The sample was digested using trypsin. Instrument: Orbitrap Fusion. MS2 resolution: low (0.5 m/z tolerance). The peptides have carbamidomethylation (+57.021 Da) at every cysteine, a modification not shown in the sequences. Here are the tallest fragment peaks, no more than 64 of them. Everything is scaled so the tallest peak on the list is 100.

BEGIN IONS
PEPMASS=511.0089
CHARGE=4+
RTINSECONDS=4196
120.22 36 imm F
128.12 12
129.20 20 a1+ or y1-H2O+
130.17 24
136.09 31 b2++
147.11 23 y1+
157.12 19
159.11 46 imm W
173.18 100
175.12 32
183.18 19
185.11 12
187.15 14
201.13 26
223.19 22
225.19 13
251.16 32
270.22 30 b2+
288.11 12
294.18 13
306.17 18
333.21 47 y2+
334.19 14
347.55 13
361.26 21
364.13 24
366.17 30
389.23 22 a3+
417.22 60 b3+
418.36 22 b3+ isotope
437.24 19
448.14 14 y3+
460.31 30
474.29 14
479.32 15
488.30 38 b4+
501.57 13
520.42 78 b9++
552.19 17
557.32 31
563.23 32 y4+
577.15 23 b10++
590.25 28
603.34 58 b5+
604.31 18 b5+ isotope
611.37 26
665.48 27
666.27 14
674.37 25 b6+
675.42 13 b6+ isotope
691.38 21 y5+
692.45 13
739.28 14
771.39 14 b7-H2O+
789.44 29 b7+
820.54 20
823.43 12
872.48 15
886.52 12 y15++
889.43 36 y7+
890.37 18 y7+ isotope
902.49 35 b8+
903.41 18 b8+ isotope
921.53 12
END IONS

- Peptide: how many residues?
  It contains 17 residues.

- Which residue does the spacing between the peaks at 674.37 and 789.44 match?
  The gap is 115.07, which matches aspartate (D), residue mass 115.03.

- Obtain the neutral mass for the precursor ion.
  Take the m/z, subtract 1.00728, multiply what remains by 4, and you get 2040.006 Da.

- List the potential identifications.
  #1 RLFADADIHIPTQDDWK | very strong